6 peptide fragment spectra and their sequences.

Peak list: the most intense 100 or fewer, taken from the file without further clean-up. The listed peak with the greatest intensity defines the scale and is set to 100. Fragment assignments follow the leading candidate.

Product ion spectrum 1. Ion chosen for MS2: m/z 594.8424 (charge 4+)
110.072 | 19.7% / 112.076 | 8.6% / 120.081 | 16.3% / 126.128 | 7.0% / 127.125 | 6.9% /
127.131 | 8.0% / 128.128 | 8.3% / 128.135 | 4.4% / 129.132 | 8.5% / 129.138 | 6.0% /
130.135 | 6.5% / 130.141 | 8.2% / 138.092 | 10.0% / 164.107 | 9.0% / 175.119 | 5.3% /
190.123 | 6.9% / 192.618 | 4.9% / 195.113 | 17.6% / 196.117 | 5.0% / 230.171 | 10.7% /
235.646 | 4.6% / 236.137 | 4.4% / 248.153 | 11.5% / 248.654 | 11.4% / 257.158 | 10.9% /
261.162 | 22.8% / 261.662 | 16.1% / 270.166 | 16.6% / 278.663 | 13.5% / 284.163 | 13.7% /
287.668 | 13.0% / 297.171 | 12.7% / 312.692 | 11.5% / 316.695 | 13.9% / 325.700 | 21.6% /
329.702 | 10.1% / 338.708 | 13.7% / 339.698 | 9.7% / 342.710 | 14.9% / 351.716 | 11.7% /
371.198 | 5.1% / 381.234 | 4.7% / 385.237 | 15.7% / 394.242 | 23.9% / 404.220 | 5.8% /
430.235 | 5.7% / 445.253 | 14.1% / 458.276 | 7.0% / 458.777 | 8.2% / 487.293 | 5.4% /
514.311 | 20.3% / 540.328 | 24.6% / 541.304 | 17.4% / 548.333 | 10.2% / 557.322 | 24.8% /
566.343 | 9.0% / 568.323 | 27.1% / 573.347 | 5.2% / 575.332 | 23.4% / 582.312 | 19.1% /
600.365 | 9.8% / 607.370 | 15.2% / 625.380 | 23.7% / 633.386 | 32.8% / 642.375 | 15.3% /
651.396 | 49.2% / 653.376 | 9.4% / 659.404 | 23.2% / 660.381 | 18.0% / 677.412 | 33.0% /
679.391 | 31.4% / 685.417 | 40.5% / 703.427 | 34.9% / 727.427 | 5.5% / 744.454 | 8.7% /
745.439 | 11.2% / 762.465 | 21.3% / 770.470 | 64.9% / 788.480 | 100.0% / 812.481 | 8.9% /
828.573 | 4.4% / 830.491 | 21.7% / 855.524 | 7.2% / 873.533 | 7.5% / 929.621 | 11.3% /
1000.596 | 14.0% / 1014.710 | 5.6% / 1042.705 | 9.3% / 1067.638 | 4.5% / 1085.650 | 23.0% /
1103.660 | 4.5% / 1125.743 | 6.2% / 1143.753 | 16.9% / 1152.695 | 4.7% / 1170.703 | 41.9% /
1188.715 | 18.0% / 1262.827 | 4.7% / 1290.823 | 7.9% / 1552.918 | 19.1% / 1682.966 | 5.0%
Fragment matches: 110.072 Imm-H; 120.081 Imm-F; 126.128 tag reporter; 127.125 tag reporter; 127.131 tag reporter; 128.128 tag reporter; 128.135 tag reporter; 129.132 tag reporter; 129.138 tag reporter; 130.135 tag reporter; 130.141 tag reporter; 175.119 y1; 230.171 whole tag; 445.253 y4; 582.312 y5; 828.573 b3; 929.621 b4; 1014.710 a5; 1042.705 b5; 1125.743 b6-18; 1143.753 b6; 1262.827 a7; 1290.823 b7; 1552.918 b9
ID: (tmt)-LK(tmt)QTLTFFDELHNVGR
Chance of being right: 0.90
Error: +1.6 ppm
Explained intensity: 16%
Bonds covered: 9 of 15

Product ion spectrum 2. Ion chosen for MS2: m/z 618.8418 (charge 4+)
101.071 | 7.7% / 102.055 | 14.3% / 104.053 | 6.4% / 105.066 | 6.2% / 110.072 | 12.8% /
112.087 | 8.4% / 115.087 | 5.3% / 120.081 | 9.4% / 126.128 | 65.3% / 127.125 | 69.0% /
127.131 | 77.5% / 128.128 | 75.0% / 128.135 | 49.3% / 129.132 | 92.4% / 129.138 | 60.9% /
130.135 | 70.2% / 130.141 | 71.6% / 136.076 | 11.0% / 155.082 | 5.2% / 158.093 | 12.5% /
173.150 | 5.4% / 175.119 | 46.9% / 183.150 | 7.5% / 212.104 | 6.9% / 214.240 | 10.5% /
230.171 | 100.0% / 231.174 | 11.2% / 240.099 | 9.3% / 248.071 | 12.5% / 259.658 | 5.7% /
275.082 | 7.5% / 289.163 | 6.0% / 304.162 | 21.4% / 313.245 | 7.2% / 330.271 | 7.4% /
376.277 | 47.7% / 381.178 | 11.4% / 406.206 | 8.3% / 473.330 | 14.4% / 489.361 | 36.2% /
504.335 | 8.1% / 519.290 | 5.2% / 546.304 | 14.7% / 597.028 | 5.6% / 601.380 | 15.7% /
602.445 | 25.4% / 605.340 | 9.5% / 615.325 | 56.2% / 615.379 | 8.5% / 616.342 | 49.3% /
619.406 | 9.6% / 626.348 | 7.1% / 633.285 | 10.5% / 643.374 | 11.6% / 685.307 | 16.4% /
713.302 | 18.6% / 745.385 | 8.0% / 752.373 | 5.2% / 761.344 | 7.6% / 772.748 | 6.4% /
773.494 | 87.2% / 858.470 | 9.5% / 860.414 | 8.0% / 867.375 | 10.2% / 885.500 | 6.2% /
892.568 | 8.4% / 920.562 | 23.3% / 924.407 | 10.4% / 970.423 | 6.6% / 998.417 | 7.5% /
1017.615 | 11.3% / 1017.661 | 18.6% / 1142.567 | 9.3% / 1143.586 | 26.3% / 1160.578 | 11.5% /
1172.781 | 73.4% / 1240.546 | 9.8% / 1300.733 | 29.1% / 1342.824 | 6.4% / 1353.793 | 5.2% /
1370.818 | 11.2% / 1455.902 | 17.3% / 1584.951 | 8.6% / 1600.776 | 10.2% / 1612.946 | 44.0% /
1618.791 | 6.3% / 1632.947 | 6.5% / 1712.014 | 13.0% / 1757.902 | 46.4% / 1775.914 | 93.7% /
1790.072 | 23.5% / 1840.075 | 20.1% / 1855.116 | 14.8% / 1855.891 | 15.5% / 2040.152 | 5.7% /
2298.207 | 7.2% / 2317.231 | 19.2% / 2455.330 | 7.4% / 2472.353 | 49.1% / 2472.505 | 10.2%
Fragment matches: 101.071 Imm-Q; 102.055 Imm-E; 112.087 Imm-R-17; 126.128 tag reporter; 127.125 tag reporter; 127.131 tag reporter; 128.128 tag reporter; 128.135 tag reporter; 129.132 tag reporter; 129.138 tag reporter; 130.135 tag reporter; 130.141 tag reporter; 158.093 y1-17; 175.119 y1; 230.171 whole tag; 231.174 whole tag 13C; 304.162 y2; 381.178 y6^2; 615.379 a3; 626.348 b3-17; 633.285 y5; 643.374 b3; 761.344 y6; 860.414 y7; 885.500 b5; 1342.824 a7; 1353.793 b7-17; 1370.818 b7; 1584.951 a9; 1612.946 b9; 1712.014 b10; 1840.075 b11; 2040.152 b13; 2472.353 p
ID: (tmt)-RQEIEQK(tmt)LEVQAEEER
Chance of being right: 0.99
Error: -0.2 ppm
Explained intensity: 49%
Bonds covered: 9 of 15

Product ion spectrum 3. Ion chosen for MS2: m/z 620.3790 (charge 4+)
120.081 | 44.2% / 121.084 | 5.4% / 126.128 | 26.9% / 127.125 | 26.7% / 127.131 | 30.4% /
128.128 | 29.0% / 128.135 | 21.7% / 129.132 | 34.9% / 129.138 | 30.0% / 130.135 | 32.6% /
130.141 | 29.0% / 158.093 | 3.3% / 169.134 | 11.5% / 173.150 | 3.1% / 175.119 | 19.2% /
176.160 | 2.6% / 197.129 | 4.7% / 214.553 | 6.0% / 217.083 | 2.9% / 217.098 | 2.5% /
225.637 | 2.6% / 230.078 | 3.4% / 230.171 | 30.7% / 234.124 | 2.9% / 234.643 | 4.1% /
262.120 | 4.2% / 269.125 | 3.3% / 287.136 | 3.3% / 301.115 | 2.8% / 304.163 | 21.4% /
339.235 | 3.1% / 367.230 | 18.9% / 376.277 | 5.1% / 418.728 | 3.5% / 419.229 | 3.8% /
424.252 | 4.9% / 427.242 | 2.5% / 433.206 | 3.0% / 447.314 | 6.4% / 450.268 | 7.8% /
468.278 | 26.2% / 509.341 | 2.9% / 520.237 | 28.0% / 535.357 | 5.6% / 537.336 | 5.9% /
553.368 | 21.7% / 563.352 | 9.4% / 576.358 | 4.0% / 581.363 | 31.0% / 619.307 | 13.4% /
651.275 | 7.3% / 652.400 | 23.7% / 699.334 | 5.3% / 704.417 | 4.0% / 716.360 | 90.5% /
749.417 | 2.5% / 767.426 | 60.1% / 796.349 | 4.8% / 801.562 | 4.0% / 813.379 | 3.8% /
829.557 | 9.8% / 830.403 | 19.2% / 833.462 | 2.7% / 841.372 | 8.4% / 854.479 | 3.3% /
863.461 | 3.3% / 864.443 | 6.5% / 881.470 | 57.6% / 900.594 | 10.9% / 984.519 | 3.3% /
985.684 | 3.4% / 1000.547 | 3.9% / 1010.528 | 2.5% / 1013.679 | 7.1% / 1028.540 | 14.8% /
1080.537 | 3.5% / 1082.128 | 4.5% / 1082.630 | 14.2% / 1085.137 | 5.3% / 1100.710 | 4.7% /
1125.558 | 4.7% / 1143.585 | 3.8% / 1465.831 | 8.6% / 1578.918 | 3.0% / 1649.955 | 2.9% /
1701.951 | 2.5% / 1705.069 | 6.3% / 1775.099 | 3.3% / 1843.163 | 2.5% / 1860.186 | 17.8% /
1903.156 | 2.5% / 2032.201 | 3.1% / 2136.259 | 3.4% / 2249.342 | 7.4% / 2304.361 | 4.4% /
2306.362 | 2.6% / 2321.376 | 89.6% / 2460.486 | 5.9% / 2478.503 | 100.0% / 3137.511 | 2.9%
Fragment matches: 126.128 tag reporter; 127.125 tag reporter; 127.131 tag reporter; 128.128 tag reporter; 128.135 tag reporter; 129.132 tag reporter; 129.138 tag reporter; 130.135 tag reporter; 130.141 tag reporter; 230.171 whole tag; 376.277 y1; 447.314 y2; 576.358 y3; 704.417 y4; 801.562 a3; 829.557 b3; 833.462 y5; 900.594 b4; 985.684 a5; 1013.679 b5; 1100.710 b6; 1465.831 y9; 1578.918 y10; 1649.955 y11; 1775.099 b10; 1903.156 b11; 2032.201 b12; 2136.259 y13; 2478.503 p
ID: (tmt)-LK(tmt)EAISTSK(tmt)EQEAK(tmt)
Chance of being right: 0.90
Error: -0.3 ppm
Explained intensity: 36%
Bonds covered: 10 of 13

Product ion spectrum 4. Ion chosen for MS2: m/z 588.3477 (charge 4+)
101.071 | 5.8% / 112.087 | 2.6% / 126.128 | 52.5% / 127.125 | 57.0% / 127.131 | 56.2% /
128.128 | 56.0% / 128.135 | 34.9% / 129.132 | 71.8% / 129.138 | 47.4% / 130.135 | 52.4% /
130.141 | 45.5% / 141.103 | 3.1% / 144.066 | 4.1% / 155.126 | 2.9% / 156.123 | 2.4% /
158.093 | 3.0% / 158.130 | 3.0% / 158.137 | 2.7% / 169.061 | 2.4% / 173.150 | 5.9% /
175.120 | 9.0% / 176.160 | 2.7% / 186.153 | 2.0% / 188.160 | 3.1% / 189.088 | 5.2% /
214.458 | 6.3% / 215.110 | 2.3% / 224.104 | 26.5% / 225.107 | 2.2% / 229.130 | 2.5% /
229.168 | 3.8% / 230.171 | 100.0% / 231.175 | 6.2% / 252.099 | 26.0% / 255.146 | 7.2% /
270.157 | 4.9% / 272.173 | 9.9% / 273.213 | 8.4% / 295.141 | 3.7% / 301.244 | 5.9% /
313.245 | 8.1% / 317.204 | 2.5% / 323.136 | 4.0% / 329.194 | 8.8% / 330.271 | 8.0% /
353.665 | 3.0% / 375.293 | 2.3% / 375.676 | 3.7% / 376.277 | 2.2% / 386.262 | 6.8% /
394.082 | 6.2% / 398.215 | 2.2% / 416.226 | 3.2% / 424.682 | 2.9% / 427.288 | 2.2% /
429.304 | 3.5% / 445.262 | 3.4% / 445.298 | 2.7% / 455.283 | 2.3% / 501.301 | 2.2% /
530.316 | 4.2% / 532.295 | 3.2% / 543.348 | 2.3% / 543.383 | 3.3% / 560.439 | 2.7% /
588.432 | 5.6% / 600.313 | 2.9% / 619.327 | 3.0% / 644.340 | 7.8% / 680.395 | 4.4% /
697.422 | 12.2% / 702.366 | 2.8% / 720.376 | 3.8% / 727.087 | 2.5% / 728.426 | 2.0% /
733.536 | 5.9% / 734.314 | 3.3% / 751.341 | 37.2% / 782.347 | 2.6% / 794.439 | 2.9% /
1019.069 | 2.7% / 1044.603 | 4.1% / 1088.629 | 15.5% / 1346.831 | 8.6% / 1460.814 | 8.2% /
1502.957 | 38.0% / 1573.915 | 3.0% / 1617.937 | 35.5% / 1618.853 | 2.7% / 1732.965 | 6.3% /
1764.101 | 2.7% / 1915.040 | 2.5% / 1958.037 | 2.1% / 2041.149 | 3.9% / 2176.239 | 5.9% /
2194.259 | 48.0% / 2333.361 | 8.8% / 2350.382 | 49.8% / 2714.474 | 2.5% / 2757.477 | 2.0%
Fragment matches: 101.071 Imm-Q; 126.128 tag reporter; 127.125 tag reporter; 127.131 tag reporter; 128.128 tag reporter; 128.135 tag reporter; 129.132 tag reporter; 129.138 tag reporter; 130.135 tag reporter; 130.141 tag reporter; 230.171 whole tag; 231.175 whole tag 13C; 317.204 b1; 376.277 y1; 445.262 b2; 532.295 b3; 619.327 b4; 702.366 b5-18; 720.376 b5; 733.536 y2; 1502.957 y7; 2350.382 p
ID: (tmt)-SQSSTQPAEK(tmt)DK(tmt)K(tmt)
Chance of being right: 0.90
Error: -2.5 ppm
Explained intensity: 58%
Bonds covered: 8 of 12

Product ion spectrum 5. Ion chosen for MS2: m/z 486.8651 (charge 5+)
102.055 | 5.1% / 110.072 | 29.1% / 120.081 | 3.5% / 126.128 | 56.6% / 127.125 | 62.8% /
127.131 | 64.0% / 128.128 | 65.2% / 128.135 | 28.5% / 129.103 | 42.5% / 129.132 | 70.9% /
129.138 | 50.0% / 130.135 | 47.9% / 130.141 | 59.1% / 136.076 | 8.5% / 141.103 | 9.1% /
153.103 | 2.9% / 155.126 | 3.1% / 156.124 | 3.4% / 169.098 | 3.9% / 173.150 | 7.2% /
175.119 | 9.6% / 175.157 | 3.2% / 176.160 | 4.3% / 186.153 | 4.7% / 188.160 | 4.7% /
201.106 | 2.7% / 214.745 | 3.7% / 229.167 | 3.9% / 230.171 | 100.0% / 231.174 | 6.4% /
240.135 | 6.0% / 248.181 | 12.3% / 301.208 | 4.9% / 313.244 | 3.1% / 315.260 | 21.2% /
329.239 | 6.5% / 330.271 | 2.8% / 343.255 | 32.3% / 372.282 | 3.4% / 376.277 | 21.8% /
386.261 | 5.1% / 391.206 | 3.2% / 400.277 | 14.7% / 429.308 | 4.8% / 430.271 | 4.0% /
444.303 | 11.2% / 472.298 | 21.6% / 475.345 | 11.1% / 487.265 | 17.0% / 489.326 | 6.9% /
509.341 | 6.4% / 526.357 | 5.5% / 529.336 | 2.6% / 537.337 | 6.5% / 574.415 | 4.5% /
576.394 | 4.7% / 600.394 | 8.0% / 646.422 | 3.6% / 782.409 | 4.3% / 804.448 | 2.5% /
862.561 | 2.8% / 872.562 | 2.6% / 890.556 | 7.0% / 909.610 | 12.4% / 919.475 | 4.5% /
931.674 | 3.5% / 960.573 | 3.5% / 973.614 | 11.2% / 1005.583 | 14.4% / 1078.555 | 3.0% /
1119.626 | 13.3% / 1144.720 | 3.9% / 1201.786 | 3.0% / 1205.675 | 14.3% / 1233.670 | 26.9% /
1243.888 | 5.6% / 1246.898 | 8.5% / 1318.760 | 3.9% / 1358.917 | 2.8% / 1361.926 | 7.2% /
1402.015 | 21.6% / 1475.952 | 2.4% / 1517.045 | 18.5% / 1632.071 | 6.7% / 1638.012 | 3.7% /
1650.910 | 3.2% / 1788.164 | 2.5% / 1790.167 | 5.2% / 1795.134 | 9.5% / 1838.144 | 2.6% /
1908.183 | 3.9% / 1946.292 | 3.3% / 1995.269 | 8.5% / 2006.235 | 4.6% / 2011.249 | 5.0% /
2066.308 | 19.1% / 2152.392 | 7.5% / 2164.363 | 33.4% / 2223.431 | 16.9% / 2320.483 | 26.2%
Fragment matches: 102.055 Imm-E; 110.072 Imm-H; 126.128 tag reporter; 127.125 tag reporter; 127.131 tag reporter; 128.128 tag reporter; 128.135 tag reporter; 129.132 tag reporter; 129.138 tag reporter; 130.135 tag reporter; 130.141 tag reporter; 136.076 Imm-Y; 175.119 y1; 230.171 whole tag; 231.174 whole tag 13C; 329.239 b1; 372.282 a2; 391.206 b5^2; 400.277 b2; 509.341 a3; 537.337 b3; 646.422 y3
ID: (tmt)-VAHEDPMYDIIRDNK(tmt)R
Chance of being right: 0.90
Error: +0.0 ppm
Explained intensity: 51%
Bonds covered: 6 of 15

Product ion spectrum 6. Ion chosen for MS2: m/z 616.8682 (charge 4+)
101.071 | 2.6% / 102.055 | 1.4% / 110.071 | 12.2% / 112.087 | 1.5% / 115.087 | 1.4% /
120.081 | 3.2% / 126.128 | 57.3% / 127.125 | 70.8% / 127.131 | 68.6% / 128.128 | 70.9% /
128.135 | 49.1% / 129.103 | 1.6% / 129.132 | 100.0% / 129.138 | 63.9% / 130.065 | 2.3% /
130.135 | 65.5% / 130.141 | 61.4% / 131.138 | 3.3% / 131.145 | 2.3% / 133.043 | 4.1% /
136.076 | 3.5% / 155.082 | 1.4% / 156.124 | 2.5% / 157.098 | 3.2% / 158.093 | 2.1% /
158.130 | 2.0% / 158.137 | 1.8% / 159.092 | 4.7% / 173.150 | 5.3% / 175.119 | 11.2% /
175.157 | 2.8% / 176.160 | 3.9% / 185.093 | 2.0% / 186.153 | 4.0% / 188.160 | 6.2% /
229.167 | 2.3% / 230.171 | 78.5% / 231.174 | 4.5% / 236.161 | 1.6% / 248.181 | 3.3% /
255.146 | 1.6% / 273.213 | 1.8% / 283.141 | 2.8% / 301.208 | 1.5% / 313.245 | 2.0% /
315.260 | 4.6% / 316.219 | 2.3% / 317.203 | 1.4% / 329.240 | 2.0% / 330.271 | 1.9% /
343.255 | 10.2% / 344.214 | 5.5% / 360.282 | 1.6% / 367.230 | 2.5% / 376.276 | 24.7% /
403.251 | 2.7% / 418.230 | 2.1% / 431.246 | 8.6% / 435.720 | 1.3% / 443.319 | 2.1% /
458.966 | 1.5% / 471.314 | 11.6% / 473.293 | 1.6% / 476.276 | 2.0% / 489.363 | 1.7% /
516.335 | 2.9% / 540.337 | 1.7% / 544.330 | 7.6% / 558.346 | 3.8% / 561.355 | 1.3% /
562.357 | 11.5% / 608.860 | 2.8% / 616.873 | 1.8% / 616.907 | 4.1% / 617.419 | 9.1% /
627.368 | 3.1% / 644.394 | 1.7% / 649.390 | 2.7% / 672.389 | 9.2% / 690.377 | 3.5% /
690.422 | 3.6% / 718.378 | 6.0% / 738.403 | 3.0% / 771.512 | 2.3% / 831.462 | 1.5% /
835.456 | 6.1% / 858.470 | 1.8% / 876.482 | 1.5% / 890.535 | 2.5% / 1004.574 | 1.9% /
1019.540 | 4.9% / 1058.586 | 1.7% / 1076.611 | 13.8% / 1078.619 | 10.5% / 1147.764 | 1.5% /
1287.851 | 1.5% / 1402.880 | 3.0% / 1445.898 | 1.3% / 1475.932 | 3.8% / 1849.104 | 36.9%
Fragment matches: 126.128 tag reporter; 127.125 tag reporter; 127.131 tag reporter; 128.128 tag reporter; 128.135 tag reporter; 129.132 tag reporter; 129.138 tag reporter; 130.135 tag reporter; 130.141 tag reporter; 131.138 tag reporter; 131.145 tag reporter; 159.092 Imm-W; 230.171 whole tag; 231.174 whole tag 13C; 376.276 y1; 562.357 y2; 616.873 p^4; 649.390 y3; 1402.880 b6
ID: (tmt)-K(tmt)ANK(tmt)WSTPSGASWK(tmt)
Chance of being right: 0.90
Error: +1.1 ppm
Explained intensity: 70%
Bonds covered: 4 of 13

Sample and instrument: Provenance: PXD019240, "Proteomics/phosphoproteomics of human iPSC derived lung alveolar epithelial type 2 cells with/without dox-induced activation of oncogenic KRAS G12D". Biological source: Homo sapiens. Digestion of the proteins employed trypsin. Tandem mass spectra were obtained on Q Exactive HF-X. The software merged each recognised isotope cluster into one peak at charge 1.